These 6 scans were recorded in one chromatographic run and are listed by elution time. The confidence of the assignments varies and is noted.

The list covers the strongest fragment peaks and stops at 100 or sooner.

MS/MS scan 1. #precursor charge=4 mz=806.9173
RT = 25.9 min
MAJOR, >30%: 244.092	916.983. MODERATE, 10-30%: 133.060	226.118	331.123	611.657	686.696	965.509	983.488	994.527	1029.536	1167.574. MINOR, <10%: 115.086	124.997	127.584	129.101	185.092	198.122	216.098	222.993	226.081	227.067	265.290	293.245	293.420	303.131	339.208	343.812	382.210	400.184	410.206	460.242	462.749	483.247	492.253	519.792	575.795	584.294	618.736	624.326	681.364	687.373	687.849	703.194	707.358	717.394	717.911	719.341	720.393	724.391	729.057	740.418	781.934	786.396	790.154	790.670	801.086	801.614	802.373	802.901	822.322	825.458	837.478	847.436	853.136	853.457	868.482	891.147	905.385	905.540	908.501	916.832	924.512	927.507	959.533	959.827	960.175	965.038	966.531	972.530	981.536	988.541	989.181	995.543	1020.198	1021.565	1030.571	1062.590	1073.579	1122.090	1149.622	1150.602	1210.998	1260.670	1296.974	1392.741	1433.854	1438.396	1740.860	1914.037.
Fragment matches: y_4 460.24, y_12(2+) 717.39, y_16(2+) 916.98, y_16(3+) 611.66, y_18(2+) +PQ 1029.54, y_18(3+) 686.70, y_26(3+) 965.51, y_27(3+) +S 994.53, b_2 +DQ 244.09, b_3 +S 331.12, b_9 983.49, b_9(2+) 492.25, b_11 +PS 1167.57, b_11(2+) 584.29, y_1-18 129.10, b_2-18 226.08, b_2-17 227.07, b_9-18(2+) 483.25, b_13-18(2+) 687.85, a_2 216.10, a_3 303.13, internal SP 185.09, internal PQ-28 198.12, internal PQ 226.12, internal QPSS 400.18, internal PSPQ 410.21
Candidate sequences:
* DQSPQIRASPSPQPSSQPLQIHRQTPESK 90%
Monoisotopic mass: 3223.6334 Da; Precursor mass error: +2.1 ppm; Share of listed intensity explained: 55%

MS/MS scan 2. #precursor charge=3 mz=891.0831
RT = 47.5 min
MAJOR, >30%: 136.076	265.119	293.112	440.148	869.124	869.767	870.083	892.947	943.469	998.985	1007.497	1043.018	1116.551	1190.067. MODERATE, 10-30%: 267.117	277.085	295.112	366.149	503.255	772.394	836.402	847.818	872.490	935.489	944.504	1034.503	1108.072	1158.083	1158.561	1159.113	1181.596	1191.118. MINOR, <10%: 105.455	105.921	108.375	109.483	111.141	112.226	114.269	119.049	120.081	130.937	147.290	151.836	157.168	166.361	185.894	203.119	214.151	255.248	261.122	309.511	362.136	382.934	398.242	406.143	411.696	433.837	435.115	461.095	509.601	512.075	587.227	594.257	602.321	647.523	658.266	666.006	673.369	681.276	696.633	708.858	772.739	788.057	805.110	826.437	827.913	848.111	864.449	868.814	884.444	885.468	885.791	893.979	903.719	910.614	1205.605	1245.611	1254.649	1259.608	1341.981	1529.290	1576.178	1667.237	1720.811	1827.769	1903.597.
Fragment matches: y_15(2+) 836.40, y_16(2+) +L 892.95, y_17(2+) +T 943.47, y_18(2+) +Q 1007.50, y_19(2+) +A 1043.02, y_20(2+) +F 1116.55, y_21(2+) +M(+15.99) 1190.07, b_2 +YE 293.11, b_3 +M(+15.99) 440.15, y_18-17(2+) 998.99, y_19-17(2+) 1034.50, b_5-64 594.26, a_2 265.12, internal M(+15.99)F-28 267.12, internal EM(+15.99) 277.09, internal M(+15.99)F 295.11, internal M(+15.99)FA 366.15, Imm-F 120.08, Imm-Y 136.08
Candidate sequences:
* YEM(+15.99)FAQTLQQSRGFGSFRFPSGN 90%
Monoisotopic mass: 2670.2285 Da; Precursor mass error: -0.4 ppm; Share of listed intensity explained: 54%

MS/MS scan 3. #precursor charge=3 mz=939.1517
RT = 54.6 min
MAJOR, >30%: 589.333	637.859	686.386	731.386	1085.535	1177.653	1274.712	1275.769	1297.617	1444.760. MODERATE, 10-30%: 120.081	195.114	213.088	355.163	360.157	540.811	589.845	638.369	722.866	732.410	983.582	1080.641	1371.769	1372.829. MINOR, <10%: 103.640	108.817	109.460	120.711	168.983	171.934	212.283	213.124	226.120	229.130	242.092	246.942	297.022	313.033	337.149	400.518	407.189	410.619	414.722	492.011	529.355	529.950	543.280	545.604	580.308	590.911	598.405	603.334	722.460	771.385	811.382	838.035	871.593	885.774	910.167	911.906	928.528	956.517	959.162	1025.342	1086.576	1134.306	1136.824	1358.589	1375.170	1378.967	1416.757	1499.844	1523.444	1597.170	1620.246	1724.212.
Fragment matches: y_9(2+) 540.81, y_10 +P 1177.65, y_10(2+) 589.33, y_11 +P 1274.71, y_11(2+) 637.86, y_12 +P 1371.77, y_12(2+) 686.39, b_5 603.33, b_6 +Q 731.39, b_7(2+) +P 414.72, b_9 +QE 1085.54, b_9(2+) 543.28, b_11 +PD 1297.62, b_13(2+) +FP 771.39, b_2-17(2+) 120.08, b_14-17(2+) 811.38, internal PP 195.11, internal PD 213.09, internal QP 226.12, internal PQE-18 337.15, internal PQE 355.16, internal PDF 360.16
Candidate sequences:
* VREAFQPQEPDFPPPPPDLEQLRL 90%
Monoisotopic mass: 2814.4341 Da; Precursor mass error: -0.3 ppm; Share of listed intensity explained: 55%

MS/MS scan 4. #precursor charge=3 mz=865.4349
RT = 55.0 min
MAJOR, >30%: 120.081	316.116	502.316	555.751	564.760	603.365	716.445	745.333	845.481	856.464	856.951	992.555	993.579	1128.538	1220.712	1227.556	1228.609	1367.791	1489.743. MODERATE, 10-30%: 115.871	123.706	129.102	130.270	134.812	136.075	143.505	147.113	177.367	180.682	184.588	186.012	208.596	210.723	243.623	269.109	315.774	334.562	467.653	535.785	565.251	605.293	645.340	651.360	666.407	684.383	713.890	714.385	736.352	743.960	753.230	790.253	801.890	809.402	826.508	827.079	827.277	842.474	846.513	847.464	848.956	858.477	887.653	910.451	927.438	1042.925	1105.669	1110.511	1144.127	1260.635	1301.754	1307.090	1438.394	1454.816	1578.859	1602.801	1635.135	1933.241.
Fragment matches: y_1 +K 147.11, y_5 502.32, y_6 +T 603.37, y_7 +L 716.45, y_8 +E 845.48, y_9 +F 992.56, y_12(2+) +FDI 684.38, b_11(2+) 564.76, b_12 +V 1227.56, b_14(2+) +FD 745.33, y_1-18 129.10, b_11-18(2+) 555.75, Imm-F 120.08
Candidate sequences:
* N(+0.98)RIPESGGDNSVFDIFELTGAARK 65%
* NRIPESGGDN(+0.98)SVFDIFELTGAARK 20%
Too few site-determining ions to place the modification firmly.

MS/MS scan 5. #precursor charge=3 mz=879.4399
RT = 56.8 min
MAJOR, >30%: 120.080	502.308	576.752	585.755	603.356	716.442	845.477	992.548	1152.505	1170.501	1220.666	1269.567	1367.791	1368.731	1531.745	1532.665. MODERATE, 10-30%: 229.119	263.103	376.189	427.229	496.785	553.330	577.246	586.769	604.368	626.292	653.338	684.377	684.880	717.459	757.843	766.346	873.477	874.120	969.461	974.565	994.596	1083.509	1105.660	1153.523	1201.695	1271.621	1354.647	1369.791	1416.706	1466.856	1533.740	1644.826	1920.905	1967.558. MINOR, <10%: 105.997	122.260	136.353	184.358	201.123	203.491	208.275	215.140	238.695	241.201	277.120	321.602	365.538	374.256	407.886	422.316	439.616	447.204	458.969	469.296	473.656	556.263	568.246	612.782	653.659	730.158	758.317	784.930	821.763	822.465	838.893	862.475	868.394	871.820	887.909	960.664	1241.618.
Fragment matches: y_3 +ARK 374.26, y_5 +GA 502.31, y_6 +T 603.36, y_7 +L 716.44, y_8 +E 845.48, y_9 +F 992.55, y_9(2+) 496.79, y_10(2+) +I 553.33, y_11 +D 1220.67, y_12(2+) +F 684.38, b_5 653.34, b_11 1170.50, b_11(2+) 585.76, b_12 +V 1269.57, b_14(2+) +FD 766.35, b_17 +IFE 1920.91, b_11-18 1152.51, b_11-18(2+) 576.75, b_11-17(2+) 577.25, b_12-18(2+) 626.29, b_14-17(2+) 757.84, b_16-17(2+) 887.91, internal DI-28 201.12, internal LT 215.14, internal DI 229.12, internal FD 263.10, internal FE 277.12, internal FDI 376.19, Imm-F 120.08, y_12(2+) M+1 684.88
Candidate sequences:
* (+43.01)-NRIPESGGDNSVFDIFELTGAARK 90%
Monoisotopic mass: 2635.2990 Da; Precursor mass error: -0.4 ppm; Share of listed intensity explained: 54%

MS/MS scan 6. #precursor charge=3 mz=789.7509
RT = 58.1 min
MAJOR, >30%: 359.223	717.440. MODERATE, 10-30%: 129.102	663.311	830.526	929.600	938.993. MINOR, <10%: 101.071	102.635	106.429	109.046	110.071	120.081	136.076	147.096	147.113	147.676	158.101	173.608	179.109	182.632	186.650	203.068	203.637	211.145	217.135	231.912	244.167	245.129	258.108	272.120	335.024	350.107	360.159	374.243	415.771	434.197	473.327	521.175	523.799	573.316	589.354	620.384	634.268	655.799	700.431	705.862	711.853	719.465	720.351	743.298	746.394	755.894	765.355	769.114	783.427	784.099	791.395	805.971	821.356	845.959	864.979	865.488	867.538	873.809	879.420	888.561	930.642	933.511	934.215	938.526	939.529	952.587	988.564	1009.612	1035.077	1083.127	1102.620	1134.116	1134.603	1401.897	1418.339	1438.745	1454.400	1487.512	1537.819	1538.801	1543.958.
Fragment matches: y_1 +K 147.11, y_4 +AVR 473.33, y_5 +F 620.38, y_6 +P 717.44, y_6(2+) 359.22, y_7 +I 830.53, y_7(2+) 415.77, y_8 +V 929.60, y_19(2+) 1083.13, b_2 +SD 203.07, b_3 +M(+15.99) 350.11, b_5 +NG 521.18, b_12(2+) 663.31, y_1-18 129.10, y_6-17 700.43, b_17-18(2+) 938.99, precursor-17(3+) 784.10, internal PFD 360.16, Imm-F 120.08
Candidate sequences:
* SDM(+15.99)NGLGFKPFDLVIPFAVRK 90%
Monoisotopic mass: 2366.2457 Da; Precursor mass error: -6.2 ppm; Share of listed intensity explained: 51%

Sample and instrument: The sample was obtained from Homo sapiens. Fragmentation by HCD.